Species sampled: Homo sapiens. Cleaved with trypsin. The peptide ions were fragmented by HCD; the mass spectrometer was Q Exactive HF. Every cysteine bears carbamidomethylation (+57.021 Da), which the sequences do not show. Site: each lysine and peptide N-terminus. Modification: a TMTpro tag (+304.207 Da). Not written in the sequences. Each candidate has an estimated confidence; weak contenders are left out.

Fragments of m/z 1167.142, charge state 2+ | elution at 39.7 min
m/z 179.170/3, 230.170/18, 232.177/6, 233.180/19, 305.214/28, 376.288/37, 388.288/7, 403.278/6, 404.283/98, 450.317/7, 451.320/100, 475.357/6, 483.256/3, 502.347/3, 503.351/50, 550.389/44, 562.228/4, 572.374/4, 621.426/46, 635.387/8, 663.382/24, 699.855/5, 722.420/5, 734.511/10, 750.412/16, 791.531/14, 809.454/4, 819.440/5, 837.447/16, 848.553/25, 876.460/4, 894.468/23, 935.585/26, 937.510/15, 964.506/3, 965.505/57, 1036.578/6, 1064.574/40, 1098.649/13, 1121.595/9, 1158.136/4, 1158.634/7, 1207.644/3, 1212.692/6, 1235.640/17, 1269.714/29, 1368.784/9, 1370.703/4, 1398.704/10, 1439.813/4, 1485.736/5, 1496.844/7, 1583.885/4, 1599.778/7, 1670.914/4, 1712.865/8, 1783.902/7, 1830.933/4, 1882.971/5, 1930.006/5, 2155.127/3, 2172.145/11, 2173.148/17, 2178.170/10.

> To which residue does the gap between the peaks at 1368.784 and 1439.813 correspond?
That is a gap of 71.029, so it matches alanine (A) (residue mass 71.037).

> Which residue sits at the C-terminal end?
K, lysine.

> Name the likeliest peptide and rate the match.
1. VVCSSGAVGNYSGGLAVK 99%

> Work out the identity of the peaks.
y1 at 451.320; y2 at 550.389; y3 at 621.426; y4 at 734.511; y5 at 791.531; y6 at 848.553; y7 at 935.585; y8 at 1098.649; y9 at 1212.692; y10 at 1269.714; y11 at 1368.784; y12 at 1439.813; y13 at 1496.844; y14 at 1583.885; y15 at 1670.914; y16 at 1830.933; y17 at 1930.006; b1 at 404.283; b2 at 503.351; b3 at 663.382; b4 at 750.412; b5 at 837.447; b6 at 894.468; b7 at 965.505; b8 at 1064.574; b9 at 1121.595; b10 at 1235.640; b11 at 1398.704; b12 at 1485.736; b14 at 1599.778; b15 at 1712.865; b16 at 1783.902; b17 at 1882.971; b5-H2O at 819.440; b6-H2O at 876.460; a1 at 376.288; a2 at 475.357; a3 at 635.387; a4 at 722.420; a5 at 809.454; a7 at 937.510; a8 at 1036.578; a10 at 1207.644; a11 at 1370.703; precursor-H2O²⁺ at 1158.136; precursor-NH3²⁺ at 1158.634; cleaved tag at 305.214